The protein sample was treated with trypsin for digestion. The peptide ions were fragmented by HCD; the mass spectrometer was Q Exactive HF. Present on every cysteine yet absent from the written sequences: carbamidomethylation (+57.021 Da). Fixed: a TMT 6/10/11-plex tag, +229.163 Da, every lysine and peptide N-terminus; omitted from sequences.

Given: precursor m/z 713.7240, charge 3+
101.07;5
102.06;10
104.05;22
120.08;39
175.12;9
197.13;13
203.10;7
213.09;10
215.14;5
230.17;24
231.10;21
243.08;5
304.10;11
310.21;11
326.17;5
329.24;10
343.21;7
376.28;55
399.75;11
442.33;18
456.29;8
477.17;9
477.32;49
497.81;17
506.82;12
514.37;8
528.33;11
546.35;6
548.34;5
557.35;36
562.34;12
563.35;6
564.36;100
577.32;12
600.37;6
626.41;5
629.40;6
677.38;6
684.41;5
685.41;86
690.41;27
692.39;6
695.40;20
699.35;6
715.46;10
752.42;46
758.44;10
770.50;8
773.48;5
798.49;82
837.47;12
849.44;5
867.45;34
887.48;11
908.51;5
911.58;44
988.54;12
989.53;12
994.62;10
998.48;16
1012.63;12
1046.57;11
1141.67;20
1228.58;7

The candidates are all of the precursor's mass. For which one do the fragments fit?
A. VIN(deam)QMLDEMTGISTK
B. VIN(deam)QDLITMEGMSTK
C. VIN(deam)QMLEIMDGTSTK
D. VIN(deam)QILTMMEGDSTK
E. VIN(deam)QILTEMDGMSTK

The answer is E.

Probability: 0.99
Fragment ions:
| m/z | ion |
|---|---|
| 101.07 | Q immonium |
| 102.06 | E immonium |
| 104.05 | M immonium |
| 197.13 | internal-LT-H2O |
| 203.10 | internal-TE-CO |
| 213.09 | internal-TE-H2O |
| 215.14 | internal-LT |
| 230.17 | cleaved tag |
| 231.10 | internal-TE |
| 304.10 | internal-MDG |
| 329.24 | b1 |
| 376.28 | y1 |
| 442.33 | b2 |
| 477.17 | internal-TEMD |
| 477.32 | y2 |
| 546.35 | y3-H2O |
| 557.35 | b3 |
| 564.36 | y3 |
| 677.38 | y4-H2O |
| 685.41 | b4 |
| 695.40 | y4 |
| 752.42 | y5 |
| 770.50 | a5 |
| 798.49 | b5 |
| 849.44 | y6-H2O |
| 867.45 | y6 |
| 911.58 | b6 |
| 994.62 | b7-H2O |
| 998.48 | y7 |
| 1012.63 | b7 |
| 1141.67 | b8 |
| 1228.58 | y9 |